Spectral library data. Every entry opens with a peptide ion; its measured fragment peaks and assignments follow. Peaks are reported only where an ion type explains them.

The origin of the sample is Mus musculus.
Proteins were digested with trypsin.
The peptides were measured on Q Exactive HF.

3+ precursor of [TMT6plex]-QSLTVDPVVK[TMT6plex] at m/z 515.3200
add_peak(101.072, 0.030) [immonium Q] add_peak(169.134, 0.347) [int. PV-CO] add_peak(173.129, 0.093) [int. SL-CO] add_peak(185.092, 0.044) [int. DP-CO] add_peak(197.129, 0.132) [int. PV] add_peak(201.124, 0.065) [int. SL]
add_peak(213.087, 0.050) [int. DP] add_peak(215.103, 0.041) [int. VD] add_peak(230.170, 0.386) [intact tag] add_peak(312.155, 0.044) [int. VDP] add_peak(316.150, 0.031) [int. TVD] add_peak(330.234, 0.089) [a(1)]
add_peak(336.235, 0.018) [y(4)++] add_peak(358.229, 0.222) [b(1)] add_peak(358.265, 0.014) [y(1)-H2O] add_peak(376.276, 0.668) [y(1)] add_peak(417.267, 0.057) [a(2)] add_peak(427.250, 0.069) [b(2)-H2O]
add_peak(445.261, 0.397) [b(2)] add_peak(475.344, 1.000) [y(2)] add_peak(530.352, 0.098) [a(3)] add_peak(540.335, 0.054) [b(3)-H2O] add_peak(558.345, 0.295) [b(3)] add_peak(574.413, 0.217) [y(3)]
add_peak(631.399, 0.048) [a(4)] add_peak(641.383, 0.272) [b(4)-H2O] add_peak(659.394, 0.362) [b(4)] add_peak(671.466, 0.259) [y(4)] add_peak(730.467, 0.016) [a(5)] add_peak(740.451, 0.014) [b(5)-H2O]
add_peak(758.457, 0.058) [b(5)] add_peak(786.495, 0.012) [y(5)] add_peak(855.476, 0.019) [b(6)-H2O] add_peak(873.489, 0.292) [b(6)]
Confidence: 0.99

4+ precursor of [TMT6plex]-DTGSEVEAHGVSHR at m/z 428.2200
add_peak(102.056, 0.349) [immonium E] add_peak(110.072, 1.000) [immonium H] add_peak(112.087, 0.046) [immonium R-NH3] add_peak(157.109, 0.015) [y(1)-H2O] add_peak(158.093, 0.045) [y(1)-NH3] add_peak(175.119, 0.424) [y(1)]
add_peak(181.108, 0.081) [int. AH-CO] add_peak(189.087, 0.069) [int. SE-CO] add_peak(195.088, 0.091) [int. HG] add_peak(197.103, 0.016) [int. SH-CO] add_peak(199.072, 0.052) [int. SE-H2O] add_peak(201.124, 0.193) [int. EV-CO]
add_peak(209.104, 0.125) [int. AH] add_peak(211.108, 0.051) [int. EV-H2O] add_peak(217.082, 0.090) [int. SE] add_peak(225.099, 0.078) [int. SH] add_peak(229.119, 0.097) [int. EV] add_peak(230.170, 0.218) [intact tag]
add_peak(266.125, 0.051) [int. AHG] add_peak(294.156, 0.022) [int. HGV] add_peak(295.152, 0.048) [y(2)-NH3] add_peak(312.178, 0.066) [y(2)] add_peak(320.135, 0.069) [int. EAH-H2O] add_peak(338.146, 0.051) [int. EAH]
add_peak(345.197, 0.381) [b(1)] add_peak(346.683, 0.409) [y(6)++] add_peak(381.191, 0.015) [int. HGVS] add_peak(382.206, 0.079) [y(7)++] add_peak(395.168, 0.021) [int. EAHG] add_peak(399.210, 0.207) [y(3)]
add_peak(418.249, 0.190) [a(2)] add_peak(437.719, 0.095) [y(8)-H2O++] add_peak(446.245, 0.399) [b(2)] add_peak(446.723, 0.054) [y(8)++] add_peak(475.271, 0.082) [a(3)] add_peak(485.255, 0.022) [b(3)-H2O]
add_peak(496.259, 0.075) [y(9)++] add_peak(498.279, 0.137) [y(4)] add_peak(503.266, 0.510) [b(3)] add_peak(538.274, 0.084) [y(5)-NH3] add_peak(551.774, 0.019) [y(10)-H2O++] add_peak(555.300, 0.951) [y(5)]
add_peak(562.305, 0.143) [a(4)] add_peak(572.289, 0.182) [b(4)-H2O] add_peak(590.299, 0.192) [b(4)] add_peak(691.348, 0.082) [a(5)] add_peak(692.358, 0.220) [y(6)] add_peak(701.333, 0.072) [b(5)-H2O]
add_peak(719.340, 0.137) [b(5)] add_peak(763.396, 0.100) [y(7)] add_peak(892.438, 0.070) [y(8)]
Confidence: 0.90

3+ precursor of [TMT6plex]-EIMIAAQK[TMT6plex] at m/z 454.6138
add_peak(101.072, 0.050) [immonium Q] add_peak(102.056, 0.024) [immonium E] add_peak(104.053, 0.105) [immonium M] add_peak(115.087, 0.063) [int. AA-CO] add_peak(143.082, 0.045) [int. AA] add_peak(157.134, 0.011) [int. IA-CO]
add_peak(185.128, 0.016) [int. IA] add_peak(200.103, 0.019) [int. AQ] add_peak(230.170, 0.386) [intact tag] add_peak(244.157, 0.076) [y(2)-NH3++] add_peak(252.671, 0.012) [y(2)++] add_peak(331.218, 0.087) [a(1)]
add_peak(359.213, 0.469) [b(1)] add_peak(376.276, 0.621) [y(1)] add_peak(444.302, 0.164) [a(2)] add_peak(472.297, 0.773) [b(2)] add_peak(486.326, 0.037) [y(2)-H2O] add_peak(487.308, 0.223) [y(2)-NH3]
add_peak(504.335, 0.263) [y(2)] add_peak(558.345, 0.027) [y(3)-NH3] add_peak(575.372, 0.163) [y(3)] add_peak(603.338, 1.000) [b(3)] add_peak(629.383, 0.013) [y(4)-NH3] add_peak(646.409, 0.108) [y(4)]
add_peak(688.427, 0.057) [a(4)] add_peak(716.422, 0.255) [b(4)] add_peak(787.460, 0.077) [b(5)]
Confidence: 0.99

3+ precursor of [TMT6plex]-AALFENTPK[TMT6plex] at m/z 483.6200
add_peak(102.056, 0.217) [immonium E] add_peak(120.081, 0.739) [immonium F] add_peak(188.103, 0.026) [int. NT-CO] add_peak(216.098, 0.033) [int. NT] add_peak(226.082, 0.066) [int. EN-H2O] add_peak(230.170, 0.541) [intact tag]
add_peak(237.168, 0.172) [y(2)++] add_peak(244.093, 0.021) [int. EN] add_peak(249.123, 0.026) [int. FE-CO] add_peak(273.213, 0.098) [a(1)] add_peak(277.119, 0.037) [int. FE] add_peak(301.208, 0.265) [b(1)]
add_peak(344.250, 0.142) [a(2)] add_peak(359.250, 0.018) [y(1)-NH3] add_peak(372.245, 0.846) [b(2)] add_peak(376.276, 0.554) [y(1)] add_peak(455.318, 0.019) [y(2)-H2O] add_peak(457.334, 0.205) [a(3)]
add_peak(473.329, 0.874) [y(2)] add_peak(485.329, 1.000) [b(3)] add_peak(556.367, 0.016) [y(3)-H2O] add_peak(574.377, 0.022) [y(3)] add_peak(604.403, 0.128) [a(4)] add_peak(632.398, 0.359) [b(4)]
add_peak(670.409, 0.021) [y(4)-H2O] add_peak(671.399, 0.020) [y(4)-NH3] add_peak(688.419, 0.016) [y(4)] add_peak(733.446, 0.086) [a(5)] add_peak(761.441, 0.212) [b(5)] add_peak(847.491, 0.018) [a(6)]
add_peak(875.485, 0.060) [b(6)]
Confidence: 0.90